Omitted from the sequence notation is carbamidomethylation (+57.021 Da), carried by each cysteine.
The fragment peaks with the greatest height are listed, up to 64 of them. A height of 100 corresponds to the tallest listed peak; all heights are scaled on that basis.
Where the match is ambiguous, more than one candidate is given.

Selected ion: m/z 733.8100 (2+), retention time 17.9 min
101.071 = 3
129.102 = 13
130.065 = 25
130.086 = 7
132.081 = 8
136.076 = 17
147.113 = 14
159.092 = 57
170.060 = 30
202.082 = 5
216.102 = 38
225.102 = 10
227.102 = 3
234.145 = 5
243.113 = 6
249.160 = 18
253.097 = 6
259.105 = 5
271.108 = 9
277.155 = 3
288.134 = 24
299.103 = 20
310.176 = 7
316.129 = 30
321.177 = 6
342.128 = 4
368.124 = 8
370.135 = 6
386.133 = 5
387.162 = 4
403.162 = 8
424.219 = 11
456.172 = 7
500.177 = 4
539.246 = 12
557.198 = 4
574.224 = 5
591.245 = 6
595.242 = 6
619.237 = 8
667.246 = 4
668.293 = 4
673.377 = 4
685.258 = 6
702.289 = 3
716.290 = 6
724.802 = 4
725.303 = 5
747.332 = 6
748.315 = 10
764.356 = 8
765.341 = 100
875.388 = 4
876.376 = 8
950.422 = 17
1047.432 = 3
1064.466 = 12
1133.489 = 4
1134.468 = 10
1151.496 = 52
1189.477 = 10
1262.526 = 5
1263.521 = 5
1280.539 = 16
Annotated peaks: 147.113 [y1+ +K], 310.176 [y2+ +Y], 424.219 [y3+ +N], 539.246 [y4+ +N(deam)], 668.293 [y5+ +E], 765.341 [y6+ +P], 950.422 [y8+ +GQ], 1064.466 [y9+ +N], 1151.496 [y10+ +S], 1280.539 [y11+ +E], 316.129 [b2+ +WE], 403.162 [b3+ +S], 574.224 [b5+ +NG], 702.289 [b6+ +Q], 129.102 [y1-H2O+], 130.086 [y1-NH3+], 747.332 [y6-H2O+], 748.315 [y6-NH3+], 875.388 [y7-H2O+], 876.376 [y7-NH3+], 1047.432 [y9-NH3+], 1133.489 [y10-H2O+], 1134.468 [y10-NH3+], 1262.526 [y11-H2O+], 1263.521 [y11-NH3+], 500.177 [b4-NH3+], 557.198 [b5-NH3+], 685.258 [b6-NH3+], 288.134 [a2+], 724.802 [prec-H2O++], 725.303 [prec-NH3++], 202.082 [SN internal], 227.102 [PE internal], 259.105 [SNG internal], 342.128 [PEN(deam) internal], 387.162 [SNGQ internal], 456.172 [PEN(deam)N internal], 619.237 [PEN(deam)NY internal], 101.071 [immonium Q], 136.076 [immonium Y], 159.092 [immonium W]
Top hit: WESNGQPEN(deam)NYK, probability 0.95
Calculated monoisotopic mass: 1465.6110 Da
Mass error: -3.8 ppm
Intensity explained: 68%
Bonds covered: 11 of 11

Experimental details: In terms of species, the sample is from Homo sapiens. Recorded for this sample: material: blood plasma; clinical group: obesity; extract: undepleted plasma digest. Note that fragmentation was by HCD.